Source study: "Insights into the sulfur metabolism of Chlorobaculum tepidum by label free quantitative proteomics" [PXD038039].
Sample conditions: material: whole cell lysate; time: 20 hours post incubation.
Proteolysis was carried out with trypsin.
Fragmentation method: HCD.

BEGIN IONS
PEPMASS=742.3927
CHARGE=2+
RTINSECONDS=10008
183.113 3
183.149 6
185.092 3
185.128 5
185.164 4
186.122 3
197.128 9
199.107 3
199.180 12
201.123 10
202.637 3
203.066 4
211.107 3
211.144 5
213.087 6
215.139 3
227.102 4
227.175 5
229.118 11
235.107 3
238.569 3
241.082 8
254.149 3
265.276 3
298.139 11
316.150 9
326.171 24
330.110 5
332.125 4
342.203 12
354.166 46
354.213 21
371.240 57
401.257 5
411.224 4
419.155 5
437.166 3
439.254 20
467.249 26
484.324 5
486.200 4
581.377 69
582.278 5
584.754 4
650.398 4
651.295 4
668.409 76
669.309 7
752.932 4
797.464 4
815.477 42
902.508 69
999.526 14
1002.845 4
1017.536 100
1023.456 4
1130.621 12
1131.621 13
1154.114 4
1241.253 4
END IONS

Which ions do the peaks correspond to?
- 371.240: y3+
- 484.324: y4+
- 581.377: y5+
- 668.409: y6+
- 815.477: y7+
- 902.508: y8+
- 1017.536: y9+
- 1130.621: y10+
- 241.082: b2+
- 354.166: b3+
- 467.249: b4+
- 582.278: b5+
- 669.309: b6+
- 354.213: y3-NH3+
- 650.398: y6-H2O+
- 797.464: y7-H2O+
- 999.526: y9-H2O+
- 651.295: b6-H2O+
- 213.087: a2+
- 326.171: a3+
- 439.254: a4+
- 183.149: int(PL-CO)
- 185.092: int(SP)
- 197.128: int(PV)
- 199.180: int(II-CO)
- 201.123: int(ID-CO)
- 203.066: int(DS)
- 211.144: int(PL)
- 227.175: int(II)
- 229.118: int(ID)
- 235.107: int(SF)
- 298.139: int(IDS-H2O)
- 316.150: int(IDS)
- 342.203: int(IID)
- 437.166: int(DSFS)
- 1131.621: y10+ M+1

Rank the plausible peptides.
(-17.03)-QEIIDSFSPLPVR
ID confidence: 99%
Runners-up: none close

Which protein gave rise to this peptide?
arsenite-transporting ATPase (CT2070, Q8KAT5), residues 271 to 283.